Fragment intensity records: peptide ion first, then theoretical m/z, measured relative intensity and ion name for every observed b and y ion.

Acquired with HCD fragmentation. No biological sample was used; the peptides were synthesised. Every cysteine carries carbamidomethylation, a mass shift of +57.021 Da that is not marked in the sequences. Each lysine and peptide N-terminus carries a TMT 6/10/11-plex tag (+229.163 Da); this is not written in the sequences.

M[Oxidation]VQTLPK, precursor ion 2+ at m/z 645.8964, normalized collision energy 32
'376.276': 12 y1
'377.206': 26 b1
'473.328': 100 y2
'476.274': 10 b2
'586.413': 16 y3
'604.333': 12 b3
'687.460': 19 y4
'705.380': 11 b4
'815.519': 13 y5
'818.464': 25 b5
'914.587': 16 y6

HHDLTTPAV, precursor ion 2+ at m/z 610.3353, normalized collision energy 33
'189.123': 7 y2
'286.176': 100 y3
'366.703': 18 b4^2
'367.229': 7 b1
'387.224': 12 y4
'417.227': 12 b5^2
'467.751': 16 b6^2
'504.288': 7 b2
'516.277': 3 b7^2
'551.796': 12 b8^2
'619.315': 24 b3
'732.399': 17 b4
'833.447': 17 b5
'934.494': 24 b6

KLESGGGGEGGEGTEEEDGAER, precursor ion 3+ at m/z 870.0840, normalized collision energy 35
'175.119': 29 y1
'294.218': 9 b1^2
'304.162': 4 y2
'350.760': 7 b2^2
'375.199': 3 y3
'415.281': 27 b3^2
'432.220': 100 y4
'458.797': 9 b4^2
'487.308': 9 b5^2
'515.818': 10 b6^2
'544.329': 16 b7^2
'547.247': 16 y5
'572.840': 21 b8^2
'587.428': 11 b1
'637.361': 35 b9^2
'665.872': 24 b10^2
'676.290': 17 y6
'694.383': 23 b11^2
'700.512': 4 b2
'758.904': 28 b12^2
'787.415': 14 b13^2
'805.332': 19 y7
'829.555': 9 b3
'837.939': 12 b14^2
'902.460': 8 b15^2
'916.587': 3 b4
'934.375': 14 y8
'966.981': 6 b16^2
'973.608': 4 b5
'1030.630': 4 b6
'1035.422': 8 y9
'1087.651': 5 b7
'1089.016': 12 b18^2
'1092.444': 31 y10
'1144.673': 3 b8
'1153.045': 1 b20^2
'1217.567': 9 b21^2
'1221.487': 7 y11
'1273.715': 8 b9
'1278.508': 9 y12
'1330.737': 4 b10
'1335.530': 25 y13
'1387.758': 4 b11
'1464.572': 3 y14
'1516.801': 3 b12
'1521.594': 3 y15
'1578.615': 4 y16
'1635.636': 2 y17
'1692.658': 5 y18
'1779.690': 6 y19
'1908.733': 3 y20

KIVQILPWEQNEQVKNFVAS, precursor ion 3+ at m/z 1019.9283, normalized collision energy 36
'294.218': 3 b1^2
'350.760': 5 b2^2
'400.294': 15 b3^2
'464.323': 100 b4^2
'520.865': 87 b5^2
'577.407': 66 b6^2
'587.428': 9 b1
'625.934': 4 b7^2
'700.512': 6 b2
'718.973': 2 b8^2
'783.495': 3 b9^2
'799.581': 7 b3
'847.524': 1 b10^2
'894.525': 8 y6
'904.545': 3 b11^2
'927.639': 18 b4
'969.067': 1 b12^2
'993.593': 4 y7
'1040.723': 17 b5
'1121.652': 2 y8
'1153.807': 17 b6
'1250.694': 2 y9
'1364.737': 1 y10

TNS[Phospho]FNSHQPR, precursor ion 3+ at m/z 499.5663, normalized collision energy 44
'175.119': 100 y1
'269.148': 11 y4^2
'272.172': 95 y2
'312.664': 9 y5^2
'331.218': 26 b1
'400.230': 39 y3
'445.261': 65 b2
'537.289': 31 y4
'624.321': 26 y5
'738.364': 18 y6

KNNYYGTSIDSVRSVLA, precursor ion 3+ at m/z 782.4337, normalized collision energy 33
'203.139': 12 y2
'294.218': 12 b1^2
'351.239': 6 b2^2
'408.261': 64 b3^2
'489.792': 100 b4^2
'545.341': 9 y5
'571.324': 75 b5^2
'587.428': 11 b1
'599.835': 46 b6^2
'650.359': 55 b7^2
'693.875': 44 b8^2
'731.441': 93 y7
'750.417': 35 b9^2
'807.930': 100 b10^2
'846.468': 33 y8
'851.446': 23 b11^2
'959.552': 17 y9
'1046.584': 18 y10
'1141.641': 9 b5
'1147.632': 14 y11
'1204.653': 39 y12
'1367.717': 25 y13

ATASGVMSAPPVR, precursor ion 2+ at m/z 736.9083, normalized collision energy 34
'175.119': 75 y1
'301.207': 96 b1
'371.240': 10 y3
'402.255': 56 b2
'468.293': 88 y4
'539.330': 17 y5
'560.324': 32 b4
'617.346': 32 b5
'626.362': 19 y6
'716.414': 71 b6
'757.403': 29 y7
'847.455': 31 b7
'856.471': 11 y8
'913.492': 33 y9
'934.487': 50 b8
'1000.524': 49 y10
'1005.524': 100 b9
'1071.562': 36 y11
'1172.609': 78 y12
'1298.698': 19 b12

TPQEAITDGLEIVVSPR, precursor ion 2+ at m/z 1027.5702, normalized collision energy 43
'175.119': 20 y1
'272.172': 30 y2
'331.218': 83 b1
'359.204': 20 y3
'458.272': 11 y4
'556.329': 15 b3
'557.341': 14 y5
'670.425': 32 y6
'685.372': 29 b4
'756.409': 34 b5
'799.467': 5 y7
'869.493': 20 b6
'912.551': 3 y8
'969.573': 100 y9
'1084.600': 10 y10
'1085.568': 11 b8
'1142.589': 14 b9
'1185.647': 20 y11
'1255.673': 4 b10
'1298.731': 9 y12
'1369.769': 12 y13
'1384.716': 8 b11
'1498.811': 6 y14
'1723.922': 9 y16

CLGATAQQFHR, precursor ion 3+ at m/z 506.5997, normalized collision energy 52
'156.593': 3 y2^2
'175.119': 65 y1
'230.127': 3 y3^2
'312.178': 14 y2
'390.201': 100 b1
'459.246': 10 y3
'503.285': 34 b2
'560.306': 83 b3
'587.305': 8 y4
'631.344': 24 b4
'715.363': 8 y5
'732.391': 7 b5
'786.401': 3 y6
'803.428': 4 b6

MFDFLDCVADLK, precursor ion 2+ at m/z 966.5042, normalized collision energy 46
'361.211': 44 b1
'376.276': 25 y1
'489.360': 32 y2
'508.279': 15 b2
'604.387': 6 y3
'623.306': 100 b3
'675.424': 5 y4
'770.374': 17 b4
'774.492': 1 y5
'883.459': 6 b5
'934.523': 2 y6
'998.485': 18 b6
'1158.516': 3 b7

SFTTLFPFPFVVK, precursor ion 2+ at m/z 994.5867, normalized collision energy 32
'317.202': 18 b1
'376.276': 54 y1
'464.271': 17 b2
'475.344': 33 y2
'565.318': 21 b3
'574.413': 16 y3
'605.365': 2 y8^2
'666.366': 43 b4
'721.481': 2 y4
'779.450': 84 b5
'818.534': 53 y5
'926.518': 100 b6
'965.602': 8 y6
'1023.571': 3 b7
'1062.655': 93 y7
'1170.640': 17 b8
'1209.723': 29 y8
'1322.807': 5 y9
'1414.761': 2 b10
'1423.855': 4 y10
'1513.829': 2 b11
'1612.898': 2 b12

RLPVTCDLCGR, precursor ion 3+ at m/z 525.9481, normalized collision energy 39
'175.119': 14 y1
'193.639': 16 b1^2
'232.140': 7 y2
'250.181': 4 b2^2
'298.708': 6 b3^2
'348.242': 5 b4^2
'386.271': 6 b1
'390.660': 3 y6^2
'392.171': 13 y3
'398.766': 5 b5^2
'441.184': 1 y7^2
'478.781': 6 b6^2
'499.355': 1 b2
'505.255': 42 y4
'536.295': 100 b7^2
'539.244': 2 y9^2
'592.837': 12 b8^2
'620.282': 18 y5
'672.852': 6 b9^2
'695.477': 2 b4
'701.363': 5 b10^2
'780.313': 18 y6
'881.360': 22 y7
'980.429': 3 y8
'1071.582': 2 b7
'1077.482': 5 y9
'1190.566': 1 y10